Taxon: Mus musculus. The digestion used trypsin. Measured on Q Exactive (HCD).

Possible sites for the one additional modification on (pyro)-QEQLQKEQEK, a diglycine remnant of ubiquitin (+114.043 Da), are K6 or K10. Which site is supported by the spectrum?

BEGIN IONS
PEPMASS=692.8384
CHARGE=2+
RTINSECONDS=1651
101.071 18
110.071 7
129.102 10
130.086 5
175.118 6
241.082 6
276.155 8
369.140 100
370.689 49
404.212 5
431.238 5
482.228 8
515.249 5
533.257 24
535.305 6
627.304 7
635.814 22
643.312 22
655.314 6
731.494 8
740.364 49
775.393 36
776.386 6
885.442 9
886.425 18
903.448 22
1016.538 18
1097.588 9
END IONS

The site is K6: (pyro)-QEQLQK(gg)EQEK. The fragment evidence, y2 at 276.155, y3 at 404.212 and y4 at 533.257, agrees with K6 but not with K10.

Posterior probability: 0.99
Fragment assignments:
369.140 → b3
775.393 → y5
533.257 → y4
903.448 → y6
101.071 → Q immonium
886.425 → y6-17
1016.538 → y7
129.102 → y1-18
885.442 → y6-18
276.155 → y2
482.228 → b4
241.082 → b2
130.086 → y1-17
404.212 → y3
515.249 → y4-18